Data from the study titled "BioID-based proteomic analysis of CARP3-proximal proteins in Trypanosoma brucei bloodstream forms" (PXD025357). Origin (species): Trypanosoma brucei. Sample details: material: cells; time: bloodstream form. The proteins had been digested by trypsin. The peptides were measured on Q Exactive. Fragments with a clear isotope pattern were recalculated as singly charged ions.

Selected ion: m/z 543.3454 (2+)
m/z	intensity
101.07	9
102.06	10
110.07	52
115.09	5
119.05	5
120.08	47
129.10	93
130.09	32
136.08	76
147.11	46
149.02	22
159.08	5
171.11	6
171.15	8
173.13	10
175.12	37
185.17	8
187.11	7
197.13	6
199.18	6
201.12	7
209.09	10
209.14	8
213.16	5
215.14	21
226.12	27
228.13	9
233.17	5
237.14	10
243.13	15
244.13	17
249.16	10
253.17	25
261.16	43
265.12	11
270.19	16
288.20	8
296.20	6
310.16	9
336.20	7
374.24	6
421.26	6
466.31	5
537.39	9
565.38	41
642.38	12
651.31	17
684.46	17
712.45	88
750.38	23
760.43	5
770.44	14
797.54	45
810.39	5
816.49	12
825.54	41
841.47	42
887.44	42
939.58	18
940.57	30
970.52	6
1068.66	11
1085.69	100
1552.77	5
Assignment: IRPVVFINK (0.99)
Modified residues: none
Calculated mass: 1084.6757 Da
Intensity explained: 52%
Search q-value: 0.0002
Protein: Elongation factor 2 (Tb10.70.2650, Q38BE4)
Order taken from the database: I1-R2, P3-V4
Annotated peaks: 1085.69 = prec | 129.10 = y1-18 | 712.45 = b6 | 120.08 = imm. F | 147.11 = y1 | 797.54 = a7 | 261.16 = y2 | 825.54 = b7 | 565.38 = b5 | 130.09 = y1-17 | 253.17 = b2-17 | 939.58 = b8 | 684.46 = a6 | 244.13 = y2-17 | 270.19 = b2 | 816.49 = y7 | 537.39 = a5 | 374.24 = y3 | 296.20 = internal-PVV | 466.31 = b4